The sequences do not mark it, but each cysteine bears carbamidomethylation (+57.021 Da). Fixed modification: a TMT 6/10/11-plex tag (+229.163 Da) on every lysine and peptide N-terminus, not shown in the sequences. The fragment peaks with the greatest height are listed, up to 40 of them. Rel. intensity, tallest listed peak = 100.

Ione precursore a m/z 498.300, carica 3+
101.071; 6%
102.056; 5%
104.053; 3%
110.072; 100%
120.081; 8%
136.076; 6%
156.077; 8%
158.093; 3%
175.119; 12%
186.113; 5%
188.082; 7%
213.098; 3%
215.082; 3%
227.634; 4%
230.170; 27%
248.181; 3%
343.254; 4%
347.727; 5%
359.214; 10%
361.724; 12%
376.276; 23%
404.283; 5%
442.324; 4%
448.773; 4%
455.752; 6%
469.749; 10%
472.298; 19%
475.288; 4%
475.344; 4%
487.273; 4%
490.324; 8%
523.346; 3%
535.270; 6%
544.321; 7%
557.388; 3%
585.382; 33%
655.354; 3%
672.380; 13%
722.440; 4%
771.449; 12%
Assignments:
- 175.12: y1
- 544.32: y4
- 672.38: y5
- 771.45: y6
- 359.21: b1
- 472.30: b2
- 585.38: b3
- 722.44: b4
- 361.72: b4(2+)
- 475.29: b6(2+)
- 158.09: y1-NH3
- 655.35: y5-NH3
- 557.39: a3
- 101.07: immonium Q
- 102.06: immonium E
- 110.07: immonium H
- 230.17: cleaved tag
Top hit: ELLHVQLQQR [0.99]
Modifications: only the fixed ones
Monoisotopic mass: 1491.8725 Da
Protein match: Spectrin repeat containing, nuclear envelope family member 3 (syne3, I3JR94)
Residues: 532-541
Measured neutral mass: 1491.878 Da
Residues the ladder does not order: L7-Q9

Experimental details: Biological source: Oreochromis niloticus niloticus. Digestion enzyme: trypsin. Mass spectrometer Q Exactive, fragmentation HCD.